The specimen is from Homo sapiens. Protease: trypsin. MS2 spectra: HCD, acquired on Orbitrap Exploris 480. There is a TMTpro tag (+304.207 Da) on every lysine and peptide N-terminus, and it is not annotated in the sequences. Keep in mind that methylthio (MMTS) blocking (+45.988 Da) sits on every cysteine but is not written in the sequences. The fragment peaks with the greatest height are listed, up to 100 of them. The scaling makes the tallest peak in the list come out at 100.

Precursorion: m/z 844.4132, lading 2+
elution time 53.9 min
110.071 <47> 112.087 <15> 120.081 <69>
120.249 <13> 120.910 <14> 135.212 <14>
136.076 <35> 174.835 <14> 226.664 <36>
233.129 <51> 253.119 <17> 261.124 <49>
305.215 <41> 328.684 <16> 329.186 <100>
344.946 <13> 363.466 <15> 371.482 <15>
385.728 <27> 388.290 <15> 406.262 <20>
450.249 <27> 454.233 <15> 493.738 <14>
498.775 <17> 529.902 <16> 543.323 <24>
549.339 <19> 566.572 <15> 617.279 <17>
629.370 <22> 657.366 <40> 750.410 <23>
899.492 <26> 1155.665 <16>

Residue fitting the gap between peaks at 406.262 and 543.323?
Observed 137.061, residue mass 137.059, matched to histidine (H).

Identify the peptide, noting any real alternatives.
THNLEPYFESF
Assignment confidence: 0.99

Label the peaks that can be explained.
imm(F) at 120.08, imm(H) at 110.07, whole tag at 305.22, b3 at 657.37, imm(Y) at 136.08, b5++ at 450.25, b5 at 899.49, b2 at 543.32, a3 at 629.37, b1 at 406.26, b6++ at 498.78, y2 at 253.12, internal NLEP at 454.23

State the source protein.
Keratin, type II cytoskeletal 1 (KRT1, P04264), residues 224 to 234.

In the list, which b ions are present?
b1, b2, b3, b5 and b6.

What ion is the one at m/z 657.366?
The peak at m/z 657.366 is assigned to b3, which represents the first 3 residues (THN), charge 1+.